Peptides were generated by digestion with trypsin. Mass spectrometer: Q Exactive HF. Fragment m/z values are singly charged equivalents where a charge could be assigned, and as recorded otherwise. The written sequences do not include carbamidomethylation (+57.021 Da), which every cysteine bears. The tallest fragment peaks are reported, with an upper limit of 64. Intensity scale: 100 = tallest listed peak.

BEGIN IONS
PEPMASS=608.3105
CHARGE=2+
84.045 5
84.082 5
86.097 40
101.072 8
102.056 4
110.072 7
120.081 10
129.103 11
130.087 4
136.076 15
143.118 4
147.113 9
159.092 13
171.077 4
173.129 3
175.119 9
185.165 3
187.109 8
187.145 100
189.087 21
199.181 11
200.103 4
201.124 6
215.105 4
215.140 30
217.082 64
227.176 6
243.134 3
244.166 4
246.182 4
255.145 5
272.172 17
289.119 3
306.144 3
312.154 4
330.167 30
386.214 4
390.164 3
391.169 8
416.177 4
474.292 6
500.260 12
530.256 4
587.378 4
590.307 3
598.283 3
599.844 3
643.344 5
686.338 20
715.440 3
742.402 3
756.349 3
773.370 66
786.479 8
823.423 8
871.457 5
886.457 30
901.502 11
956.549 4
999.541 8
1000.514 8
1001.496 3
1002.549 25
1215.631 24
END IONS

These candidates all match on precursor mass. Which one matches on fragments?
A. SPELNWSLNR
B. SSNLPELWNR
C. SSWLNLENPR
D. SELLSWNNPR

D. The b and y ions that match come to 1 for A, 2 for B, 3 for C and 10 for D.

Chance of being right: 0.99
Interpreted peaks:
84.045,immonium E-H2O
86.097,immonium L/I
102.056,immonium E
159.092,immonium W
173.129,internal LS-CO
175.119,y1
189.087,a2
199.181,internal LL-CO
201.124,internal LS
215.140,internal EL-CO
217.082,b2
227.176,internal LL
243.134,internal EL
255.145,y2-NH3
272.172,y2
312.154,b3-H2O
330.167,b3
386.214,y3
500.260,y4
686.338,y5
756.349,y6-NH3
773.370,y6
886.457,y7
999.541,y8